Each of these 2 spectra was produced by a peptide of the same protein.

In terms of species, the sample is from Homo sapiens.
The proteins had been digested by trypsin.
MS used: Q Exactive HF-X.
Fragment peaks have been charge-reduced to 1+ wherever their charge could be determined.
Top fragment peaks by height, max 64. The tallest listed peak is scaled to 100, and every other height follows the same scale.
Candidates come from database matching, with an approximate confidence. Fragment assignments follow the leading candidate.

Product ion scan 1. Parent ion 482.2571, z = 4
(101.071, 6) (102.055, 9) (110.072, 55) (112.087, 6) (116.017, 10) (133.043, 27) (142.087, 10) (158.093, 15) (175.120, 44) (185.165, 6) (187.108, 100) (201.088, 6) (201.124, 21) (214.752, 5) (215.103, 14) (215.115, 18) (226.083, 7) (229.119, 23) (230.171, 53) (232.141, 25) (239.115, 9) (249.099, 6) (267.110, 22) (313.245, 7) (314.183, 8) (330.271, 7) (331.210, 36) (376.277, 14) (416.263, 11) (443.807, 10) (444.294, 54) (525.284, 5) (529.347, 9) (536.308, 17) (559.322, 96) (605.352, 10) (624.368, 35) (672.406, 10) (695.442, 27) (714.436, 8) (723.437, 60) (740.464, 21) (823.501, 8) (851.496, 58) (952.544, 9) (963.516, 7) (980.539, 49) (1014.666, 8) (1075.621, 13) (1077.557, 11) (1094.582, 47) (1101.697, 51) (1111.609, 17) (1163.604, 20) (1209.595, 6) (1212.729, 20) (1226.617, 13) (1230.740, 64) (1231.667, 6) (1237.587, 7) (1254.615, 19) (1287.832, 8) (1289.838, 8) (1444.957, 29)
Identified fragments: 175.120 (y1 +R), 232.141 (y2 +G), 331.210 (y3 +V), 444.294 (y4 +L), 559.322 (y5 +D), 672.406 (y6 +I), 267.110 (b2 +HE), 624.368 (b3 +K(+229.16)), 723.437 (b4 +V), 851.496 (b5 +Q), 980.539 (b6 +E), 1094.582 (b7 +N), 1254.615 (b8 +C(+57.02)), 158.093 (y1-NH3), 215.115 (y2-NH3), 314.183 (y3-NH3), 249.099 (b2-H2O), 963.516 (b6-NH3), 1077.557 (b7-NH3), 1237.587 (b8-NH3), 239.115 (a2), 695.442 (a4), 823.501 (a5), 952.544 (a6), 1226.617 (a8), 201.124 (ID-CO internal), 229.119 (ID internal), 714.436 (EK(+229.16)VQ internal), 101.071 (imm. Q), 102.055 (imm. E), 110.072 (imm. H), 112.087 (imm. R-NH3), 133.043 (imm. C(cam)), 230.171 (tag ion)
Leading candidate: HEK(+229.16)VQENC(+57.02)IDLVGR (almost certain, 99%)

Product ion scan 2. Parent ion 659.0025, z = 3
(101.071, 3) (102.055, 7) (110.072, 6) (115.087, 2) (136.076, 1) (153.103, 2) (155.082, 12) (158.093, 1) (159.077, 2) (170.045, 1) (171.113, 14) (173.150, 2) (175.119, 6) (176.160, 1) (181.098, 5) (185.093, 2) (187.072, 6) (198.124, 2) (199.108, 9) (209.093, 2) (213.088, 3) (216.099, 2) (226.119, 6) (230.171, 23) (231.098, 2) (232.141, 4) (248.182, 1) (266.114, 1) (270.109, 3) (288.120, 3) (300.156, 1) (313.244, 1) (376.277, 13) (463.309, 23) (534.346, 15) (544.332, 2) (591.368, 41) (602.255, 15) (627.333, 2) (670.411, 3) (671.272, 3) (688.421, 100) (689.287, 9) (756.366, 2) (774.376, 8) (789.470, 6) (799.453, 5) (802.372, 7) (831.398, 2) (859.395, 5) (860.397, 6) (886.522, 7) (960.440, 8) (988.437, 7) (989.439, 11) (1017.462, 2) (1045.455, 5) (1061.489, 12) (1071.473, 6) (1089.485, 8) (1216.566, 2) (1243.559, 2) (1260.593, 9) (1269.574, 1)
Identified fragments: 376.277 (y1 +K(+229.16)), 463.309 (y2 +S), 534.346 (y3 +A), 591.368 (y4 +G), 688.421 (y5 +P), 789.470 (y6 +T), 886.522 (y7 +P), 602.255 (b6), 689.287 (b7 +S), 802.372 (b8 +I), 859.395 (b9 +G), 988.437 (b10 +E), 1089.485 (b11 +T), 670.411 (y5-H2O), 671.272 (b7-H2O), 1071.473 (b11-H2O), 1269.574 (b13-H2O), 774.376 (a8), 831.398 (a9), 960.440 (a10), 1061.489 (a11), 155.082 (PG internal), 159.077 (AS internal), 171.113 (IG internal), 181.098 (TP-H2O internal), 187.072 (GE internal), 199.108 (TP internal), 213.088 (ET-H2O internal), 216.099 (GAS internal), 226.119 (PGA internal), 231.098 (ET internal), 270.109 (GET-H2O internal), 288.120 (GET internal), 300.156 (IGE internal), 102.055 (imm. E), 230.171 (tag ion)
Leading candidate: TDRGGDSIGETPTPGASK(+229.16) (almost certain, 99%)

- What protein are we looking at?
  Splicing factor 3B subunit 1 (SF3B1, O75533).

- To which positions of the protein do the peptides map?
  TDRGGDSIGETPTPGASK (316-333), HEKVQENCIDLVGR (1028-1041).

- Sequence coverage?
  That is 32 of 1304 residues, so 2%.